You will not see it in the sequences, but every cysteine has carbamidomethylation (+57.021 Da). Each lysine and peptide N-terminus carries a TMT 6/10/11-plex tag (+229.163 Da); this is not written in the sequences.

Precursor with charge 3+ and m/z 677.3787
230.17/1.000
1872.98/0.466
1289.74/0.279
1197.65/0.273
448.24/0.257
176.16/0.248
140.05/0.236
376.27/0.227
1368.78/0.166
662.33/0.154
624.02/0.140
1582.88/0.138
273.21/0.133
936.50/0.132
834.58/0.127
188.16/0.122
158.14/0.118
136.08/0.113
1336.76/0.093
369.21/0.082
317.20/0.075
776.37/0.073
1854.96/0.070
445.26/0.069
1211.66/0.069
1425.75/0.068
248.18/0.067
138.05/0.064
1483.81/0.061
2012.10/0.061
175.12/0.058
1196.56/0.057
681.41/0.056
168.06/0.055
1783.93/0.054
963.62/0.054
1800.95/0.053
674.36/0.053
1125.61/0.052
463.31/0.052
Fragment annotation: intact tag = 230.17 | b1+ = 448.24 | y1+ = 376.27 | y7+ = 1368.78 | b3+ = 662.33 | y9+ = 1582.88 | y3+ = 834.58 | imm. Y = 136.08 | b4+ = 776.37 | y8+ = 1483.81 | y4+ = 963.62
Suggested sequence: W[+31.9898]VDNYQETKK
Assignment confidence: probable
Modifications: dioxidation on W1
Calculated monoisotopic mass: 2029.1089 Da
Intensity explained: 41%
Backbone bonds with an ion: 7 of 9
Protein: Failed axon connections homolog (NEMVEDRAFT_v1g98829, A7RZI7)
Protein's organism: Nematostella vectensis
Order not fixed by the main ion series: Y5-Q6, T8-K9

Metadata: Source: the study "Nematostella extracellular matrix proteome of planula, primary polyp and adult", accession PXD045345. Material from Nematostella vectensis was analysed. Sample details: material: decellularized mesoglea (extracellular matrix). Digestion protease: trypsin. Instrument = Q Exactive.